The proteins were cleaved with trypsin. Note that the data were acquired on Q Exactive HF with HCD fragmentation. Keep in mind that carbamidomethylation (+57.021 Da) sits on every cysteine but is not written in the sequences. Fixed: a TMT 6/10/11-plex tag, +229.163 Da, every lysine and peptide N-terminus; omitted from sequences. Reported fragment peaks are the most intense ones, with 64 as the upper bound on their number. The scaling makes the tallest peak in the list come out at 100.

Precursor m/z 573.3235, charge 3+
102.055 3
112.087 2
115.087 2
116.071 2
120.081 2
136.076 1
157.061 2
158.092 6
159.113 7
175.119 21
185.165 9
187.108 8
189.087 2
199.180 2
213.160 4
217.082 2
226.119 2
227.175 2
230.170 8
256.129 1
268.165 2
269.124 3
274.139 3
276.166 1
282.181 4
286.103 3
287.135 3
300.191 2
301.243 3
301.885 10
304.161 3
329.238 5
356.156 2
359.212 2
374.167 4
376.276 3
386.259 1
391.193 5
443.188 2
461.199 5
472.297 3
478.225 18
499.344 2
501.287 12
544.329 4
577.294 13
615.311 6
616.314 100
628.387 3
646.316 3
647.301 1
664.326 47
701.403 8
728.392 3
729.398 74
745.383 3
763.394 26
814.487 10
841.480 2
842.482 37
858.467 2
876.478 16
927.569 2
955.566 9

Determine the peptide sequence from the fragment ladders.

The precursor ion at m/z 573.3235 carries charge 3+, so its neutral mass is 1716.949 Da.

Series: y; read from: C-terminus; start: water plus a proton (19.018):
y1 175.119: +156.101 = R
y2 304.161: +129.042 = E
y3 391.193: +87.032 = S
y4 478.225: +87.032 = S
y5 577.294: +99.069 = V
y6 664.326: +87.032 = S
y7 763.394: +99.068 = V
y8 876.478: +113.084 = L/I
Intact peptide (MH+) less the final y ion: 841.48 = an unread stretch

b series, reading in from the N-terminus, initial value a proton (1.007):
b1 329.238: +328.231 = V with the terminal +229.16
b2 386.259: +57.021 = G
b3 501.287: +115.028 = D
b4 616.314: +115.027 = D
b5 729.398: +113.084 = L/I
b6 842.482: +113.084 = L/I
b7 955.566: +113.084 = L/I

Spectrum assigned to VGDDLILVSVSSER (calc. 1716.946 Da). The masses do not tell L from I, so that choice is not read from the ladders.

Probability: 0.99
Fragment assignments: 102.055 (immonium E) | 112.087 (immonium R-NH3) | 158.092 (y1-NH3+) | 159.113 (int. VS-CO) | 175.119 (y1+) | 185.165 (int. LV-CO) | 187.108 (int. VS) | 189.087 (int. SE-CO) | 199.180 (int. LI-CO) | 213.160 (int. LV) | 217.082 (int. SE) | 227.175 (int. LI) | 230.170 (whole tag) | 256.129 (int. SVS-H2O) | 274.139 (int. SVS) | 282.181 (int. LVS-H2O) | 287.135 (y2-NH3+) | 300.191 (int. LVS) | 301.243 (a1+) | 304.161 (y2+) | 329.238 (b1+) | 374.167 (y3-NH3+) | 386.259 (b2+) | 391.193 (y3+) | 461.199 (y4-NH3+) | 478.225 (y4+) | 501.287 (b3+) | 577.294 (y5+) | 616.314 (b4+) | 646.316 (y6-H2O+) | 647.301 (y6-NH3+) | 664.326 (y6+) | 701.403 (a5+) | 729.398 (b5+) | 745.383 (y7-H2O+) | 763.394 (y7+) | 814.487 (a6+) | 842.482 (b6+) | 858.467 (y8-H2O+) | 876.478 (y8+) | 927.569 (a7+) | 955.566 (b7+)